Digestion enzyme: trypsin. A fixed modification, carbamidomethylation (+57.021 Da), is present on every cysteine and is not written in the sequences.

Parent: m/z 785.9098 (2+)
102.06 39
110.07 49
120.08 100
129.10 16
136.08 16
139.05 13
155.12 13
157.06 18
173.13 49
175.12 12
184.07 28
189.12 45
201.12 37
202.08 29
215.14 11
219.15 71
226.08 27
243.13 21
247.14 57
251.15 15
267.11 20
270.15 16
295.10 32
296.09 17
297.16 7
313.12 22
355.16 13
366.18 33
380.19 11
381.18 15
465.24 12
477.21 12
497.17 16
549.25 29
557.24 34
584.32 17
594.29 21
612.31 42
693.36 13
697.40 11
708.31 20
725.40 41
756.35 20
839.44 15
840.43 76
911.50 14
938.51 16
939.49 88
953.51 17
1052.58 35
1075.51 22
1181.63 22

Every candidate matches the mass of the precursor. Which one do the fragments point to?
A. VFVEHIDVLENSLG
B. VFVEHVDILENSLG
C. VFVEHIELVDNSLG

A. The b and y ions that match come to 8 for A, 6 for B and 5 for C.

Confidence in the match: near certain, 99%
Marked peaks: 120.08 (imm(F)), 939.49 (b8), 840.43 (b7), 219.15 (a2), 247.14 (b2), 173.13 (int. SL-CO), 110.07 (imm(H)), 189.12 (y2), 612.31 (b5), 725.40 (b6), 102.06 (imm(E)), 201.12 (int. SL), 1052.58 (b9), 366.18 (int. VEH), 202.08 (int. NS), 184.07 (int. NS-H2O), 1181.63 (b10), 243.13 (int. LE), 267.11 (int. EH), 584.32 (a5), 251.15 (int. HI), 911.50 (a8), 465.24 (int. HIDV), 380.19 (int. EHI), 697.40 (a6), 215.14 (int. LE-CO)